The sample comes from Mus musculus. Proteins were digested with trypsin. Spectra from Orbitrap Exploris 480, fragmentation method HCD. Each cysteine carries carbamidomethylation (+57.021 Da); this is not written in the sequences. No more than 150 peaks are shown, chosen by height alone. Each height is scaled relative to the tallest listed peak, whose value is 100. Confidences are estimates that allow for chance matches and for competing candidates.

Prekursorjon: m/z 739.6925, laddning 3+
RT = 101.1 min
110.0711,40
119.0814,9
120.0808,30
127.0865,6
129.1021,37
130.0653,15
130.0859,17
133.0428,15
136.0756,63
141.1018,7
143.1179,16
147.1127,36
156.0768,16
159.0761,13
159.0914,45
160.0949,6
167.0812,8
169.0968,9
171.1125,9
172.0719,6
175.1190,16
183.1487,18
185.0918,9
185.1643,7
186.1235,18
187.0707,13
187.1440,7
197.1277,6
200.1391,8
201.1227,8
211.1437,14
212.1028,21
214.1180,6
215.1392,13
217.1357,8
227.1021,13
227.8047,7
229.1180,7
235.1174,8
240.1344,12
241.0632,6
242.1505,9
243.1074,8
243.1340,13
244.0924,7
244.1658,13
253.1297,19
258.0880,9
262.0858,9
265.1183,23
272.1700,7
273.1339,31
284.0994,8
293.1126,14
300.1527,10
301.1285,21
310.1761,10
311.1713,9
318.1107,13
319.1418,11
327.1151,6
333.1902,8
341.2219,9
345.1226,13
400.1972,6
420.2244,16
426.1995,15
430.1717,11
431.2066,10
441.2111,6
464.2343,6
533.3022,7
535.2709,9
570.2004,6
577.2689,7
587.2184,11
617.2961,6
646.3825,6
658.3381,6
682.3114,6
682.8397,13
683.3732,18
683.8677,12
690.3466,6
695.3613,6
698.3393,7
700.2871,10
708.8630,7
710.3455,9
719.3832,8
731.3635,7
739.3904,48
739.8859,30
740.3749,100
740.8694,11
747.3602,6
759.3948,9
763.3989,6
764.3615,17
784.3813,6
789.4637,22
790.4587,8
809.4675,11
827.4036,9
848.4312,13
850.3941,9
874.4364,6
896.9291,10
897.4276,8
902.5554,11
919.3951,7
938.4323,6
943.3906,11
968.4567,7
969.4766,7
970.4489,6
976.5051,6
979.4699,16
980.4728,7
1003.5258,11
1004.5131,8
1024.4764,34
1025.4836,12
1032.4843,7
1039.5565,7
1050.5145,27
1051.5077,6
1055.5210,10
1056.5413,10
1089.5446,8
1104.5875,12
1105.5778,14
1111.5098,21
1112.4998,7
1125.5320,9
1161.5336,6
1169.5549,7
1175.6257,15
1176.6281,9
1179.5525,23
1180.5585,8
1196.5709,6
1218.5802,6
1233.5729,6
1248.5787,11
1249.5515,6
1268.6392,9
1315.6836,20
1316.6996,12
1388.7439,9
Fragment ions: 136.08 is imm. Y; 159.09 is imm. W; 110.07 is imm. H; 129.10 is y1-H2O; 147.11 is y1; 130.09 is y1-NH3; 420.22 is y3; 1175.63 is y10; 133.04 is a1; 345.12 is b3; 1104.59 is y9; 943.39 is b10; 1003.53 is y8; 809.47 is y6; 587.22 is b6; 300.15 is internal IEG; 1176.63 is y10 isotope; 258.09 is b2; 759.39 is y14^2+; 1388.74 is y13; 333.19 is y2; 243.11 is internal AGN; 533.30 is y4; 244.09 is internal EGG; 327.12 is b3-H2O; 214.12 is internal GGV; 646.38 is y5; 570.20 is b6-NH3; 160.09 is imm. W isotope
Shortlist:
  CPSAGNIEGGVATGHYIISWK, 0.99
PTMs: only the fixed ones; Elemental formula: C98H149N27O30S; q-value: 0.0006; From protein: Trafficking protein particle complex subunit 11 (Trappc11, B2RXC1); Position in protein: 967-987; Taxon: Mus musculus; Measured neutral mass: 2216.056 Da; Residues the ladder does not order: C1-P2, A4-N6, G14-H15